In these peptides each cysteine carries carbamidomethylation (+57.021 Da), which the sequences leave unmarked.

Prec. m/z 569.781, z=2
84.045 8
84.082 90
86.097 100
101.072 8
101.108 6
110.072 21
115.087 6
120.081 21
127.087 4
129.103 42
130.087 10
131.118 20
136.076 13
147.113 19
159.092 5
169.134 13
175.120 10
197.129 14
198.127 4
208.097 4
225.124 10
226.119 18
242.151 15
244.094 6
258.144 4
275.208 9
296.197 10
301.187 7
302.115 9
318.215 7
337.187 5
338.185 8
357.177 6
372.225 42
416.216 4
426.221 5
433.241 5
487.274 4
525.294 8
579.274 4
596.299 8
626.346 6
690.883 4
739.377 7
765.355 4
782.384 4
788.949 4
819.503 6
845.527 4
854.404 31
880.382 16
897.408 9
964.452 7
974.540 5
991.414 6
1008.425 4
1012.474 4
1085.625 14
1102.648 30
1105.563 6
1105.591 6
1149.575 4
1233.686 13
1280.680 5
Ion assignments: imm L/I = 86.097 | imm K-NH3 = 84.082 | y1-H2O = 129.103 | y1 = 147.113 | y6-NH3 = 880.382 | b2 = 242.151 | imm Y = 136.076 | b2-NH3 = 225.124 | y1-NH3 = 130.087 | y6 = 897.408 | imm Q-NH3 = 84.045 | imm Q = 101.072 | y4 = 596.299 | y2 = 318.215 | y2-NH3 = 301.187 | b3 = 357.177 | imm K = 101.108 | y3 = 433.241 | imm W = 159.092 | y3-NH3 = 416.216 | y4-NH3 = 579.274 | y5-NH3 = 765.355 | y5 = 782.384
Candidate: IQDWYDK(carb)K - good, 90%
Calculated mass: 1137.5455 Da
Matched intensity: 49%
Bond coverage: 6 of 7
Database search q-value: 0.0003
Protein match: Keratin, type I cytoskeletal 9 (KRT9, P35527)
Neutral mass: 1137.547 Da

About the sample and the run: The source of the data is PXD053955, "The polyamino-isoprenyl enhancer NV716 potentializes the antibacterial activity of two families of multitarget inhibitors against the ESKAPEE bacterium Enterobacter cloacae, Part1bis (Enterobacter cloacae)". Sample organism: Enterobacter cloacae. The digesting enzyme was trypsin. For these measurements the instrument was Q Exactive Plus. Note that fragments of known charge are reported as if singly charged.